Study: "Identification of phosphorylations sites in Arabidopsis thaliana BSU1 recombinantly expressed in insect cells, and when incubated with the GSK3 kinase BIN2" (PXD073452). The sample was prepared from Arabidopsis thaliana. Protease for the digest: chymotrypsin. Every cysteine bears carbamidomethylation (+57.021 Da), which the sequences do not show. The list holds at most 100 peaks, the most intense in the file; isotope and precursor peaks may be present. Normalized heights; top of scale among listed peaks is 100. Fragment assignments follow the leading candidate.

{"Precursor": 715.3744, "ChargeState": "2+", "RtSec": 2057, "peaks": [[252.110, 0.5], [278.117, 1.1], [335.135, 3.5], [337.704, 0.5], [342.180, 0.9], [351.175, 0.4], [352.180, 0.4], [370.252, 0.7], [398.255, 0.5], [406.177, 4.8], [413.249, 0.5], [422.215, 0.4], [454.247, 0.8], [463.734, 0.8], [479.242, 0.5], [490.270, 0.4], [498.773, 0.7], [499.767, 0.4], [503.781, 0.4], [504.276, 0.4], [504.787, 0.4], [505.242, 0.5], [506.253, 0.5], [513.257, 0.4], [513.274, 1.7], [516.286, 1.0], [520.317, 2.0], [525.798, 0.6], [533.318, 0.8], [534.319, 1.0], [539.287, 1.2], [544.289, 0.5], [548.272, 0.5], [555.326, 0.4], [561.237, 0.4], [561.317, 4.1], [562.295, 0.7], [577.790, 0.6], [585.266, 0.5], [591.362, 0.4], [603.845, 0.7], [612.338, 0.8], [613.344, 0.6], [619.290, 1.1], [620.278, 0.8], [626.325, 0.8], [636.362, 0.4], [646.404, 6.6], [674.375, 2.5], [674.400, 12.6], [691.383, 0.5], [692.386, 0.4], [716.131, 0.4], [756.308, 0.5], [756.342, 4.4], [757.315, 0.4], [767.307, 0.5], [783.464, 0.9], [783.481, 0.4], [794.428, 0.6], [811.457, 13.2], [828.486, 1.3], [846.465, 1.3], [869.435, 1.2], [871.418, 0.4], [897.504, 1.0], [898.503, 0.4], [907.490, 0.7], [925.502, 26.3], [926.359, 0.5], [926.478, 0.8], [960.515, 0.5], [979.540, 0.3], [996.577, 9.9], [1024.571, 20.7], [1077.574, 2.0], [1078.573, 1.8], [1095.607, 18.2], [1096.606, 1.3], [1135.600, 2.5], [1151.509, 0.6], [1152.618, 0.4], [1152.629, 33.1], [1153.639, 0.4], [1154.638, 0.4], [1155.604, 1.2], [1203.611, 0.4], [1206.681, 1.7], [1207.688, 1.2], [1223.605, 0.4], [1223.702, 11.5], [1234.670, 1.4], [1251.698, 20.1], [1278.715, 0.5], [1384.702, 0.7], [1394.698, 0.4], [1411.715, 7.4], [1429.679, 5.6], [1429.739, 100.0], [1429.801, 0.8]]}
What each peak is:
int HN: 252.11
y2: 278.12
y3: 335.14
b6(2+): 337.70
int NVAG: 342.18
int HNV: 351.18
b4: 398.26
y4: 406.18
int HNVA: 422.22
b8-18(2+): 454.25
b9-18(2+): 503.78
b9-17(2+): 504.28
y5: 505.24
a5: 533.32
b5-17: 544.29
b5: 561.32
y6: 619.29
a6: 646.40
b6: 674.40
y7: 756.34
a7: 783.46
b7-17: 794.43
b7: 811.46
y8: 869.44
a8: 897.50
a8 iso1: 898.50
b8-18: 907.49
b8: 925.50
a9: 996.58
b9: 1024.57
b10: 1095.61
b10 iso1: 1096.61
b11-17: 1135.60
b11: 1152.63
b11 iso1: 1153.64
b11 iso2: 1154.64
a12: 1223.70
b12-17: 1234.67
b12: 1251.70
parent: 1429.74
Match: RGLAYIHNVAGVC
Confidence: 0.99
Elemental formula: C62H100N20O17S | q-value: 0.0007 | Measured neutral mass: 1428.734 Da